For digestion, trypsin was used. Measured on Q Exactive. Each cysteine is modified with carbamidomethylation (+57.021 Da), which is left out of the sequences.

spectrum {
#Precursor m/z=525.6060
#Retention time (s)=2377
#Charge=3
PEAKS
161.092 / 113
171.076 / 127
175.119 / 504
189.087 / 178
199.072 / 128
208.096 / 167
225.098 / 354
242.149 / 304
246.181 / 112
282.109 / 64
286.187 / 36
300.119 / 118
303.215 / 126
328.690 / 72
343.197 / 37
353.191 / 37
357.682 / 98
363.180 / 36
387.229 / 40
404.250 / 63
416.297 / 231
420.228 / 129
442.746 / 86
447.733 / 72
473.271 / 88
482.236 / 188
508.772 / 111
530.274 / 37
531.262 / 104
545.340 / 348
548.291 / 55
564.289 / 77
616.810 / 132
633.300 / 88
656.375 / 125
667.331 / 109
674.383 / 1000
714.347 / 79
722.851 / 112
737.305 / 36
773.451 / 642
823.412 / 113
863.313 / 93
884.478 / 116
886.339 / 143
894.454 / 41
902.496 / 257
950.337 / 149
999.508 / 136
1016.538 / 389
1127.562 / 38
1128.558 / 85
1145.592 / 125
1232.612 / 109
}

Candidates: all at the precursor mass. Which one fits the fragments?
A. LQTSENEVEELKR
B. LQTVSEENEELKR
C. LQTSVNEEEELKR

A
b and y ions with a match: 15 for A, 10 for B and 11 for C.

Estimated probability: 99%
Fragment assignments:
| m/z | ion |
|---|---|
| 161.092 | internal TS-CO |
| 171.076 | internal TS-H2O |
| 175.119 | y1 |
| 189.087 | internal TS |
| 242.149 | b2 |
| 286.187 | y2-NH3 |
| 303.215 | y2 |
| 328.690 | y5-H2O²⁺ |
| 343.197 | b3 |
| 387.229 | y6²⁺ |
| 416.297 | y3 |
| 442.746 | y7-H2O²⁺ |
| 508.772 | y8²⁺ |
| 545.340 | y4 |
| 564.289 | y9-H2O²⁺ |
| 616.810 | y10²⁺ |
| 656.375 | y5-H2O |
| 667.331 | y11²⁺ |
| 674.383 | y5 |
| 722.851 | y12-NH3²⁺ |
| 773.451 | y6 |
| 884.478 | y7-H2O |
| 902.496 | y7 |
| 999.508 | y8-NH3 |
| 1016.538 | y8 |
| 1127.562 | y9-H2O |
| 1128.558 | y9-NH3 |
| 1232.612 | y10 |